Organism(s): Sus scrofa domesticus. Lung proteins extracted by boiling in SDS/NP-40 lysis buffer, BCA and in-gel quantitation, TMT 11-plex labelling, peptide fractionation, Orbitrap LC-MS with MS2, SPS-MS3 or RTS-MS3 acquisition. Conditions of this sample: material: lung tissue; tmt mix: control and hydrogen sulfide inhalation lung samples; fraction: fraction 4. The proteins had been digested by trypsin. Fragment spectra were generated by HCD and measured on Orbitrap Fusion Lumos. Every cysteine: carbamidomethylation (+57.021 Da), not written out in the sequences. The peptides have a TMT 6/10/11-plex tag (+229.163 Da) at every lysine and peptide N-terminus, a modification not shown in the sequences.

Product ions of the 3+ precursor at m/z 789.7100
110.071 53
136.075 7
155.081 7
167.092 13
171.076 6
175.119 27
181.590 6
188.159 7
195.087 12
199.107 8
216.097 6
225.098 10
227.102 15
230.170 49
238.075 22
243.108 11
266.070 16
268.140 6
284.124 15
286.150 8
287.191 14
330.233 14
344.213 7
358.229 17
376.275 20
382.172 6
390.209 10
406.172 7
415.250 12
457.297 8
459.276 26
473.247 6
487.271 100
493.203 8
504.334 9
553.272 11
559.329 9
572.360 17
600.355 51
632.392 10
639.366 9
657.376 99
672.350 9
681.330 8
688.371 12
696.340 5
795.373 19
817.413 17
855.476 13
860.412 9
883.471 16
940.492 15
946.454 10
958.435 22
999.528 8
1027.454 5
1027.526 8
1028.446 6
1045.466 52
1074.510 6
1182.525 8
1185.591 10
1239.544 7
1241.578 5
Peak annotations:
| m/z | ion |
|---|---|
| 110.071 | H immonium |
| 136.075 | Y immonium |
| 155.081 | internal-GP |
| 167.092 | internal-GH-28 |
| 175.119 | y1 |
| 195.087 | internal-GH |
| 199.107 | internal-PE-28 |
| 216.097 | internal-SQ |
| 225.098 | internal-HS |
| 227.102 | internal-PE |
| 230.170 | intact tag |
| 243.108 | internal-NQ |
| 284.124 | internal-GPE |
| 286.150 | y2-17 |
| 287.191 | b1 |
| 330.233 | a2 |
| 358.229 | b2 |
| 390.209 | y3 |
| 406.172 | internal-YNQ |
| 459.276 | a3 |
| 487.271 | b3 |
| 493.203 | internal-SYNQ |
| 553.272 | y4 |
| 572.360 | a4 |
| 600.355 | b4 |
| 639.366 | b5-18 |
| 657.376 | b5 |
| 681.330 | y5 |
| 696.340 | b13-18^2 |
| 795.373 | y6 |
| 855.476 | a7 |
| 883.471 | b7 |
| 940.492 | b8 |
| 958.435 | y7 |
| 999.528 | a9 |
| 1027.454 | y8-18 |
| 1027.526 | b9 |
| 1028.446 | y8-17 |
| 1045.466 | y8 |
| 1182.525 | y9 |
| 1185.591 | b11 |
| 1239.544 | y10 |
Candidates, best first:
1. GAELGPEGSTGHSYNQYSQR	confident, 99%
Chemical formula: C97[13C]4H152N29[15N]O36; Calculated monoisotopic mass: 2366.1090 Da; Precursor mass error: -0.4 ppm; Backbone bonds with an ion: 17 of 19; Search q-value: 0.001; Observed mass: 2366.108 Da; Specificity: one end was not made by the enzyme